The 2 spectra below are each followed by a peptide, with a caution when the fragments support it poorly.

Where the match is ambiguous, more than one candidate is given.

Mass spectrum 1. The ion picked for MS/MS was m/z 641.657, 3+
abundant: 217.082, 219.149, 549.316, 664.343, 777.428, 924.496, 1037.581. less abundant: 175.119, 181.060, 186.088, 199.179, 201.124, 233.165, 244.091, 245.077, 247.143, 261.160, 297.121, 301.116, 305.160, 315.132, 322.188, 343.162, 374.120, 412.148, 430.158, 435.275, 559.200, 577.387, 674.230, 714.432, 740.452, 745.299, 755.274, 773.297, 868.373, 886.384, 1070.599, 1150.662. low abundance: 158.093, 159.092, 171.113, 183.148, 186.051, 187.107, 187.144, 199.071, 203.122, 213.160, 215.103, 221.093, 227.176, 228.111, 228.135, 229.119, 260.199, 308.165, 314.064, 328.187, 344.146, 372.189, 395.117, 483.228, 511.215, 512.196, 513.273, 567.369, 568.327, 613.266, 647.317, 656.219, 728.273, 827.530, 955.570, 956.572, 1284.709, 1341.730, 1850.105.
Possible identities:
1) DQ[+0.9840]EGQDVLLFIDNIFR: 60%
2) DQEGQ[+0.9840]DVLLFIDNIFR: 40%
The site of the modification is ambiguous.
Observed mass: 1921.949 Da
Peak labels for the first candidate: y7 (924.496), y5 (664.343), y6 (777.428), y4 (549.316), y8 (1037.581), a2 (217.082), b6 (674.230), int(LF-CO) (233.165), b7 (773.297), b2 (245.077), y9 (1150.662), y1 (175.119), b8 (886.384), y2 (322.188), int(QDV) (343.162), b3 (374.120), int(LF) (261.160), int(EGQD) (430.158), int(GQD) (301.116), b8-H2O (868.373), int(LL-CO) (199.179), int(EGQ-H2O) (297.121), y2-NH3 (305.160), int(EGQ) (315.132), int(ID-CO) (201.124), b5 (559.200), int(GQ) (186.088), y3 (435.275), a7 (745.299), int(QD) (244.091), int(DV) (215.103), int(DVL) (328.187), b6-H2O (656.219), int(DV-CO) (187.107), y5-NH3 (647.317), int(NI) (228.135), int(ID) (229.119), int(LL) (227.176), int(VL) (213.160), y1-NH3 (158.093)

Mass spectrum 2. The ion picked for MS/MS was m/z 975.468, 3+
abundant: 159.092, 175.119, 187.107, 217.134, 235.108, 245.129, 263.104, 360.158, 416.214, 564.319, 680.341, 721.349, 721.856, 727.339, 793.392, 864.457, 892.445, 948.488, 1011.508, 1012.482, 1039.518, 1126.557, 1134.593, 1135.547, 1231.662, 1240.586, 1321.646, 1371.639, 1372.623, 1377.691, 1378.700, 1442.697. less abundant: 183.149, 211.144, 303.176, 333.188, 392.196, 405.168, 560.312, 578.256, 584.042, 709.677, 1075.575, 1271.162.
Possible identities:
1) Q[+0.9840]VHPDTGISSKAMSIMNSFVNDIFER: 45%
2) QVHPDTGISSKAMSIMNSFVNDIFER picked at isotope +1: 40%
The extra dalton could be deamidation or an isotope peak.
Observed mass: 2923.382 Da
Peak labels for the first candidate: y6 (793.392), y8 (1039.518), y7 (892.445), y11 (1371.639), y1 (175.119), y10 (1240.586), y9 (1126.557), b7-NH3^2+ (360.158), y4 (564.319), b5 (578.256)

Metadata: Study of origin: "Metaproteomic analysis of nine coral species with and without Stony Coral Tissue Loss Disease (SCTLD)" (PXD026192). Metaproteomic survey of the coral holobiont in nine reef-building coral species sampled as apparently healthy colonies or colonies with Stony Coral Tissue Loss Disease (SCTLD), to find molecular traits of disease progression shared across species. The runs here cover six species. Coral skeleton with tissue was lysed in 5% SDS by brushing and tip sonication, then reduced (DTT), alkylated (CAA) and trypsin-digested on micro S-traps; label-free bottom-up LC-MS/MS on an Orbitrap Fusion Lumos. The sample: organism: Pseudodiploria strigosa; material: coral nubbin (tissue with skeleton). The proteins underwent trypsin digestion. Spectra from Orbitrap Fusion Lumos.